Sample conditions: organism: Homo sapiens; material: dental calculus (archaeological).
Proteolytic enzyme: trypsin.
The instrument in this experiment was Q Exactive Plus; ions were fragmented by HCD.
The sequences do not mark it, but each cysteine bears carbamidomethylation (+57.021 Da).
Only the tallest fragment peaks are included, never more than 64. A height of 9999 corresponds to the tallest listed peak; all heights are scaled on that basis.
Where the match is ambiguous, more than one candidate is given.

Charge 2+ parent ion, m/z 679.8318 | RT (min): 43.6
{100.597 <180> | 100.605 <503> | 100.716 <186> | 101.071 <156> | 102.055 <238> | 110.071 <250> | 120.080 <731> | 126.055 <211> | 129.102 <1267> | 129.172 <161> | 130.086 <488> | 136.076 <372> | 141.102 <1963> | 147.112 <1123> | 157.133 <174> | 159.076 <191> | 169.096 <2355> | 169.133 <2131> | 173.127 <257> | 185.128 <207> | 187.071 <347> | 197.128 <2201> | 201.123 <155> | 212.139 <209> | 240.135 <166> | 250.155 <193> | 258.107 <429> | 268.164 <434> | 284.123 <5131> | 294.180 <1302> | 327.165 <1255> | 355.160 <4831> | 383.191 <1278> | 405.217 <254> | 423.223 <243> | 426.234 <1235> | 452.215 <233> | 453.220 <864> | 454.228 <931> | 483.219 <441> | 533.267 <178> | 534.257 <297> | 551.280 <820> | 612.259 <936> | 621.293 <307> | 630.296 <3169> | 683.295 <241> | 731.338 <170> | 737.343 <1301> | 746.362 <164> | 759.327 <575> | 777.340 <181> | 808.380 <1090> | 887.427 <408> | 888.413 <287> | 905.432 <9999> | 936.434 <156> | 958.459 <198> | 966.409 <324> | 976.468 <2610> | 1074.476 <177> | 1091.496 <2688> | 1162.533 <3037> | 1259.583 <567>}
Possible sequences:
- VPADAPAGEQEFK | 0.99
Modifications: none
Calculated mass: 1357.6514 Da
Precursor mass error: -1.7 ppm
Matched intensity: 91%
Bond coverage: 11 of 12
Precursor neutral mass: 1357.649 Da
Peak identities: immonium Q at 101.071; immonium E at 102.055; immonium F at 120.080; y1-18 at 129.102; y1-17 at 130.086; int PA-28 at 141.102; y1 at 147.112; int AD-28 at 159.076; int PA at 169.096; a2 at 169.133; int AD at 187.071; b2 at 197.128; int APA at 240.135; b3-18 at 250.155; int EQ at 258.107; b3 at 268.164; int PAD at 284.123; y2 at 294.180; int PADA at 355.160; b4 at 383.191; y3 at 423.223; a5 at 426.234; int PADAP at 452.215; y8^2 at 453.220; b5 at 454.228; int PAGEQ at 483.219; b6-18 at 533.267; y4-17 at 534.257; b6 at 551.280; int PAGEQE at 612.259; y12-18^2 at 621.293; y12^2 at 630.296; y6 at 737.343; b9 at 808.380; y8-18 at 887.427; y8-17 at 888.413; y8 at 905.432; b10 at 936.434; y9-18 at 958.459; y9 at 976.468; y10-17 at 1074.476; y10 at 1091.496; y11 at 1162.533; y12 at 1259.583